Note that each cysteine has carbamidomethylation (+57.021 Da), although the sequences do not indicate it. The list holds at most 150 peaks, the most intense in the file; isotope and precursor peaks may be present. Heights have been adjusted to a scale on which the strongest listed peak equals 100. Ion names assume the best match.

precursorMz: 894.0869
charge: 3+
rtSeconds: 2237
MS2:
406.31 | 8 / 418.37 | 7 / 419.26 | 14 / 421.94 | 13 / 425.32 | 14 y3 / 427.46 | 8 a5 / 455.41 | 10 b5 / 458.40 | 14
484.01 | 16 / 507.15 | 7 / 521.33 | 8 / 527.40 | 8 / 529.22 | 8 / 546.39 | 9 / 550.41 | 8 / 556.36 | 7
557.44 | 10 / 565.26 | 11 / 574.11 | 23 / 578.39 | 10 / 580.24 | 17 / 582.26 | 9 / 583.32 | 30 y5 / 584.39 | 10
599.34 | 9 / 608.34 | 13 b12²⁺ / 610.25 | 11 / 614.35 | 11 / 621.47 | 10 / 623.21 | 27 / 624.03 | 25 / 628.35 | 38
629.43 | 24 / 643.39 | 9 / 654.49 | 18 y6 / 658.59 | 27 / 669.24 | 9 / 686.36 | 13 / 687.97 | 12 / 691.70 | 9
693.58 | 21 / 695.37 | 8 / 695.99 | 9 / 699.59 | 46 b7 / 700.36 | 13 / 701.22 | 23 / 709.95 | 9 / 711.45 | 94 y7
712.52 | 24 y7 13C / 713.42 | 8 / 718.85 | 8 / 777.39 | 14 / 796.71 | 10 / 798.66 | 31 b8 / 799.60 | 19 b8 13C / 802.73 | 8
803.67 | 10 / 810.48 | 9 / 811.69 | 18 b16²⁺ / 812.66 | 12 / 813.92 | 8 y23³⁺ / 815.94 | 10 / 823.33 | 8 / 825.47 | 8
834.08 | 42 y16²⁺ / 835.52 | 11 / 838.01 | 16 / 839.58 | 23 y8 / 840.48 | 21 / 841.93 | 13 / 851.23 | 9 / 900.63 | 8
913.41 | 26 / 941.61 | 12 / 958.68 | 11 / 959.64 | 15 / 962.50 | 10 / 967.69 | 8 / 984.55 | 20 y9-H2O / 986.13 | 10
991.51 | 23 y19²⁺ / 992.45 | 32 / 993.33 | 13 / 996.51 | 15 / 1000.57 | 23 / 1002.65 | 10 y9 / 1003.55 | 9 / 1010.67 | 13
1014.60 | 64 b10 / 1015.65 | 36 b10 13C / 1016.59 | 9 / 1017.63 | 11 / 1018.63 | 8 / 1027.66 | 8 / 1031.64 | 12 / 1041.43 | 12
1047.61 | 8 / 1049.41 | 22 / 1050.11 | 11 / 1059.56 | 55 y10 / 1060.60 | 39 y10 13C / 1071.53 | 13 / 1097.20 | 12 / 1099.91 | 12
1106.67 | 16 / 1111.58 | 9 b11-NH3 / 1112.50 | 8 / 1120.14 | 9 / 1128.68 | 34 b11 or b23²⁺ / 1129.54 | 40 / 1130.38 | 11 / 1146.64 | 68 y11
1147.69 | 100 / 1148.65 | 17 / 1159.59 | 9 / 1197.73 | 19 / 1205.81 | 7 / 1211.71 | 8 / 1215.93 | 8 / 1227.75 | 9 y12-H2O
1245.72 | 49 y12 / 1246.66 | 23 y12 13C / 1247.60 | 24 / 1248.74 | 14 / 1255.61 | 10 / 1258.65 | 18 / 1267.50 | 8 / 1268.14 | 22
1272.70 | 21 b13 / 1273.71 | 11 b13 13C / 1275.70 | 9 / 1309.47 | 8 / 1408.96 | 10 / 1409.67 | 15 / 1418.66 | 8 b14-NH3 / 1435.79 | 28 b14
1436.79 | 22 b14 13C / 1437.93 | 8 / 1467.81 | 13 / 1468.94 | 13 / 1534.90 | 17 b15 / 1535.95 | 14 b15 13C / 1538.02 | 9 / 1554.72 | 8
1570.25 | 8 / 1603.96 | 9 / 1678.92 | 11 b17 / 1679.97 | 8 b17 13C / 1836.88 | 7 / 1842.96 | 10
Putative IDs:
  GIAGREDVTDNSGYVSGYKGAGTYDK [very strong, 99%]
Modified residues: none | Molecular formula: C114H174N32O43 | Monoisotopic mass: 2679.2413 Da | Mass error: -0.9 ppm | Share of listed intensity explained: 39% | Cleavages seen: 16 of 25 | Protein: Tubulin polymerization promoting protein family member 2 (TPPP2, A0A8D0QLY7) | Position in protein: 142-167 | Neutral mass: 2679.239 Da

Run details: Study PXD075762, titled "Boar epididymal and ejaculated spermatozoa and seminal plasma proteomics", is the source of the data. Species: Sus scrofa domesticus. Conditions of this sample: strain: Pietrain; material: ejaculated spermatozoa; health: mature fertile; fraction: gel band 16; extract: SDS extraction, SDS-PAGE in-gel tryptic digest. enzyme=trypsin. Instrument = LTQ Orbitrap Velos; fragmentation = CID. Expect fragment mass errors of up to 0.5 m/z.